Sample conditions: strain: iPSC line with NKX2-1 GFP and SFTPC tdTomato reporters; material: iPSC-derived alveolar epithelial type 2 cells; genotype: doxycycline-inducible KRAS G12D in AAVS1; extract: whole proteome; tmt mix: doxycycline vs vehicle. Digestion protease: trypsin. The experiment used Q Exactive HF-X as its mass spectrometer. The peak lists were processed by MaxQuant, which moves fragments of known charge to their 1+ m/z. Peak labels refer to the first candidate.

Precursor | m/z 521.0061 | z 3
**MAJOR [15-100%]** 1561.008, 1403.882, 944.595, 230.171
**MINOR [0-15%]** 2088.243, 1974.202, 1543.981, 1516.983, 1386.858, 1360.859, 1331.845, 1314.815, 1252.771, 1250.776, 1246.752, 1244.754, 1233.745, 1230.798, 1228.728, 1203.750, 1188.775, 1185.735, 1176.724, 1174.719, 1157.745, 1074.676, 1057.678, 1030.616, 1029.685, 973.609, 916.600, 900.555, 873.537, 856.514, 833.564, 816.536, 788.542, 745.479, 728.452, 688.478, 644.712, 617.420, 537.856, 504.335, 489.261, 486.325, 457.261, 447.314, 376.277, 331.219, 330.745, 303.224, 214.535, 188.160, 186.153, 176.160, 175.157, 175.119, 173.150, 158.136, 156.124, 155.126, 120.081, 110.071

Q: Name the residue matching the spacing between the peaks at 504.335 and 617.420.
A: For a gap of 113.085, the match is leucine or isoleucine (L/I), with residue mass 113.084.

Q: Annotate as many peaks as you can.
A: y1 +K[TMT6plex] at 376.277, y2 +Q at 504.335, y3 +L at 617.420, y4 +Q at 745.479, y5 +Q at 873.537, y6 +K[TMT6plex] at 1230.798, b1 +[TMT6plex]-T at 331.219, b2 +K[TMT6plex] at 688.478, b3 +Q at 816.536, b4 +Q at 944.595, b5 +L at 1057.678, b6 +Q at 1185.735, y2-H2O at 486.325, y4-NH3 at 728.452, y5-NH3 at 856.514, a1 at 303.224, a3 at 788.542, a4 at 916.600, a5 at 1029.685, a6 at 1157.745, precursor at 1561.008, intact tag at 230.171

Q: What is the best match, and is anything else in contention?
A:
  [TMT6plex]-TK[TMT6plex]QQLQK[TMT6plex], 99%

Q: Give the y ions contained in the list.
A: y1, y2, y3, y4, y5 and y6.

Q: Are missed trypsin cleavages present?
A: 1, C-terminal to K2.